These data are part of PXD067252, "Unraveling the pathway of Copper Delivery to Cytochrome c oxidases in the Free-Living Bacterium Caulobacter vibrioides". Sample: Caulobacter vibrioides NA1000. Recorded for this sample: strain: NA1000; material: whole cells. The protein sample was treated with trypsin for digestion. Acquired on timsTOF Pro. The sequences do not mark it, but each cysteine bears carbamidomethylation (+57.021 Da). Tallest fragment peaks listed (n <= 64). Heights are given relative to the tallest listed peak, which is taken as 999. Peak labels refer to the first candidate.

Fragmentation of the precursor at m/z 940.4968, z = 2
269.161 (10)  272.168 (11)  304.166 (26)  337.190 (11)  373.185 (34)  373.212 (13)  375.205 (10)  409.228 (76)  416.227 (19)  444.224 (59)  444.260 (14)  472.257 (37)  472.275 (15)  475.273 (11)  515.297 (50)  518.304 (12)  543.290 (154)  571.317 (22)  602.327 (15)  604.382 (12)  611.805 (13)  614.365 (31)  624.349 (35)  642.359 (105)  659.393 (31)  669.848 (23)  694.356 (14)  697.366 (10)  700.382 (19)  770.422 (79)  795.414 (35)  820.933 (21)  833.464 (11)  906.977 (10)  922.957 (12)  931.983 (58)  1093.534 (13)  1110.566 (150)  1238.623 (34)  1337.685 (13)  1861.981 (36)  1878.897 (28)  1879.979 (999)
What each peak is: 272.168 (y2) | 409.228 (y3) | 694.356 (y6) | 795.414 (y7) | 1110.566 (y10) | 1238.623 (y11) | 1337.685 (y12) | 820.933 (y15^2+) | 444.224 (b5) | 543.290 (b6) | 642.359 (b7) | 770.422 (b8) | 1093.534 (y10-NH3) | 624.349 (b7-H2O) | 416.227 (a5) | 515.297 (a6) | 614.365 (a7) | 931.983 (prec-NH3^2+) | 1879.979 (prec) | 304.166 (int GFV) | 373.185 (int QPF) | 472.257 (int VQPF)
ID: APAGFVVQPFATGLDHPR
Assignment confidence: very strong, 99%
Alternatives: -
Modifications: none; Chemical formula: C87H130N24O23; Monoisotopic mass: 1878.9741 Da; Mass error: +2.6 ppm; Share of listed intensity explained: 86%; Backbone bonds with an ion: 9 of 17; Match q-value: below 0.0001; Taxon: Caulobacter vibrioides; Measured neutral mass: 1878.979 Da; Order not shown by the fragments: A1-A3, G4-F5, P9-A11, G13-D15, P17-R18